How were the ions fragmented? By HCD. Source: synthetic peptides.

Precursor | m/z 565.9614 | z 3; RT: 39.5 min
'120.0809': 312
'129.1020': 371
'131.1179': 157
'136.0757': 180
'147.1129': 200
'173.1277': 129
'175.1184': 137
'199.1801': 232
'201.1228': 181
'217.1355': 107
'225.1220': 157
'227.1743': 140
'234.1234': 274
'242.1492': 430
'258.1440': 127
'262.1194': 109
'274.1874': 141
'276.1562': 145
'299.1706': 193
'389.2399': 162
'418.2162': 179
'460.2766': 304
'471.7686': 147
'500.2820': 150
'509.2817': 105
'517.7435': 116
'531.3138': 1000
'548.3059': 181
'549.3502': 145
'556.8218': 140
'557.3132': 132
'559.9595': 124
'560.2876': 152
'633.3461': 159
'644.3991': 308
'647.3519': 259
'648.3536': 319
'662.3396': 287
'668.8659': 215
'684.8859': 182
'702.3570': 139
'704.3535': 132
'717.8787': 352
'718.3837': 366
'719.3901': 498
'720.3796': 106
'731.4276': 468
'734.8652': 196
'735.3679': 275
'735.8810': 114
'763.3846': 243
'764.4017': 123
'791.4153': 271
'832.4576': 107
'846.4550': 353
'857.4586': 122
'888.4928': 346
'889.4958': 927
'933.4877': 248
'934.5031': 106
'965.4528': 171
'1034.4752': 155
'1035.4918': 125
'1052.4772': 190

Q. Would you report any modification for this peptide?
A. Nope.

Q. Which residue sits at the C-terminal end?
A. It is lysine (K).

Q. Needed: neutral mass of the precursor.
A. Using (m/z − 1.00728) × 3, the mass is 1694.862 Da.

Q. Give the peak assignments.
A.
* 147.1129 = y1
* 276.1562 = y2
* 389.2399 = y3
* 460.2766 = y4
* 531.3138 = y5
* 644.3991 = y6
* 731.4276 = y7
* 846.4550 = y8
* 933.4877 = y9
* 717.8787 = y13^2+
* 791.4153 = y14^2+
* 262.1194 = b2
* 418.2162 = b3
* 258.1440 = b4^2+
* 662.3396 = b5
* 763.3846 = b6
* 965.4528 = b8
* 1052.4772 = b9
* 129.1020 = y1-H2O
* 1034.4752 = b9-H2O
* 517.7435 = b9-H2O^2+
* 702.3570 = b13-NH3^2+
* 234.1234 = a2
* 559.9595 = p-H2O^3+
* 560.2876 = p-NH3^3+
* 173.1277 = int SL-CO
* 201.1228 = int SL
* 120.0809 = F immonium
* 718.3837 = y13^2+ M+1

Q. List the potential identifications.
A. NFRPFTSDSLAAIEK, 0.99

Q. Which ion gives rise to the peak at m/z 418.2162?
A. m/z 418.2162 is labelled b3, which refers to the first 3 residues (NFR), charge 1+.

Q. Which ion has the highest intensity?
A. m/z 531.3138: y5, the last 5 residues (AAIEK), charge 1+.

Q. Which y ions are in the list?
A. y1, y2, y3, y4, y5, y6, y7, y8, y9, y13 and y14.